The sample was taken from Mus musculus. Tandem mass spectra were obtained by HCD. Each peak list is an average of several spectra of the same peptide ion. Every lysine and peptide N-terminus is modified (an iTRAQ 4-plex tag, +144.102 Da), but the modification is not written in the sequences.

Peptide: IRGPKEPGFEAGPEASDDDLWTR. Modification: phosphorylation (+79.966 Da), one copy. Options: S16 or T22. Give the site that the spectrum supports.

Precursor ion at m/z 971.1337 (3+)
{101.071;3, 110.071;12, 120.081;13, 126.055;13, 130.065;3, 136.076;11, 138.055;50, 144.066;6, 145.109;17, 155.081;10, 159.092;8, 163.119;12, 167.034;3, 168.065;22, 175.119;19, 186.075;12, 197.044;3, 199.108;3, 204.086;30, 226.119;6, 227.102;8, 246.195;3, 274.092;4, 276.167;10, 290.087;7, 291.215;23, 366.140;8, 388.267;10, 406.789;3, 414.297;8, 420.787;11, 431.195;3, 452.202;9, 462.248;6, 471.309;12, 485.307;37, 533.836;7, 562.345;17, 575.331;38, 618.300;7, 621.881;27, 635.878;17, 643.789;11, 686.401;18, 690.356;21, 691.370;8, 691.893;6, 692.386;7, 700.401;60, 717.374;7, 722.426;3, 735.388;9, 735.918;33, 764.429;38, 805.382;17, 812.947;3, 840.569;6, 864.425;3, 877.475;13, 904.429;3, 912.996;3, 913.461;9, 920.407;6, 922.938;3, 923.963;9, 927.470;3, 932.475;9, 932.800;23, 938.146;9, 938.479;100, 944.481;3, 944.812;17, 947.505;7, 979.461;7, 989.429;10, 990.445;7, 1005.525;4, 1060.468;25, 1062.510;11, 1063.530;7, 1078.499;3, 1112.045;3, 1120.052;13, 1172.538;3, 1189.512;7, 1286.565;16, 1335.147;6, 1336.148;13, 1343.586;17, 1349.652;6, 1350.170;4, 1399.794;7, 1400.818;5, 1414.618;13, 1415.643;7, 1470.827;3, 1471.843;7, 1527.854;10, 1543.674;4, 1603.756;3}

What is seen for y4 at 575.331, y5 at 690.356 and y6 at 805.382 fits S16 and does not fit T22. The peptide is IRGPKEPGFEAGPEAS(+79.97)DDDLWTR, with the modification on S16.

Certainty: 99%
Interpreted peaks: 938.479 p-98^3+ | 700.401 b10^2+ | 764.429 b12^2+ | 575.331 y4 | 485.307 b6^2+ | 735.918 b11^2+ | 1060.468 y9-98 | 690.356 y5 | 175.119 y1 | 1343.586 y12-98 | 805.382 y6 | 145.109 cleaved tag | 635.878 b9^2+ | 562.345 b8^2+ | 1286.565 y11-98 | 1120.052 b19-98^2+ | 1414.618 y13-98 | 877.475 b14^2+ | 120.081 F immonium | 420.787 b5^2+ | 643.789 y11-98^2+ | 276.167 y2 | 989.429 y8-98 | 155.081 internal GP | 1527.854 b12 | 414.297 b2 | 159.092 W immonium | 691.370 y5 iso1 | 227.102 internal EP | 1415.643 y13-98 iso1 | 692.386 b10-17^2+ iso1 | 1399.794 b10 | 533.836 b7^2+ | 990.445 y8-98 iso1 | 947.505 b16-98^2+ | 1189.512 y10-98 | 920.407 y7 | 462.248 y3 | 226.119 internal AGP | 691.893 b10-17^2+ | 840.569 b5 | 1400.818 b10 iso1 | 1543.674 y14-98 | 199.108 internal EP-28 | 912.996 b15^2+ | 1470.827 b11 | 431.195 internal EPGF